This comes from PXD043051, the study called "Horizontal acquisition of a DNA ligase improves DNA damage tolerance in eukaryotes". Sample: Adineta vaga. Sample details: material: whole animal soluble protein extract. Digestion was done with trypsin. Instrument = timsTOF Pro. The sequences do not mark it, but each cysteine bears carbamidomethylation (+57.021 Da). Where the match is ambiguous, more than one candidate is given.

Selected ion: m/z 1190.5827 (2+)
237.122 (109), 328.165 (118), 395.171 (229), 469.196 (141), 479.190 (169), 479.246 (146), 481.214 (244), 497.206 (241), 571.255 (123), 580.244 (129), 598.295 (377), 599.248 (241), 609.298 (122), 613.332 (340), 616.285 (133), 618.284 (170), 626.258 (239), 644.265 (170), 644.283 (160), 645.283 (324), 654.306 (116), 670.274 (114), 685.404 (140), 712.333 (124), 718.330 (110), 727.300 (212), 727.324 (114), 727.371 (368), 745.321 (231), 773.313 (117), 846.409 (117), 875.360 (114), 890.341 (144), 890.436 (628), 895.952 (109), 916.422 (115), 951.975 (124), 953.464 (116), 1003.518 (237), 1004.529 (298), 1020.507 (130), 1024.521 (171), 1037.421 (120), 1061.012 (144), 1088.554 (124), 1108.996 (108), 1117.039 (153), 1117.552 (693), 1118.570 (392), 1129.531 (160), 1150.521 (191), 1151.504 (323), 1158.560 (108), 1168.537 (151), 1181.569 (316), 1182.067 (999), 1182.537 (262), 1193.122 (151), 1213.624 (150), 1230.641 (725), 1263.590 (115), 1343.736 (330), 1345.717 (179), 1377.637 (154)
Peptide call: FGEFYTEYLLNLYNTHIDK
Probability: 99%
Formula: C113H158N24O33
Monoisotopic mass: 2379.1423 Da
Matched intensity: 53%
Backbone bonds with an ion: 12 of 18
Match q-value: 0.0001
Neutral mass: 2379.151 Da
Marked peaks:
mz,ion
1182.067,p-NH3^2
1230.641,y10
1117.552,y9
890.436,y7
727.371,y6
613.332,y5
1343.736,y11
1181.569,p-H2O^2
1004.529,y8 iso1
481.214,b4
497.206,int(GEFY)
626.258,b5-H2O
1003.518,y8
745.321,b6
727.300,b6-H2O
1150.521,b9
644.265,b5
1377.637,b11
1117.039,y18^2
1213.624,y10-NH3
1088.554,y17^2
1037.421,b8
1263.590,b10
1108.996,b18-NH3^2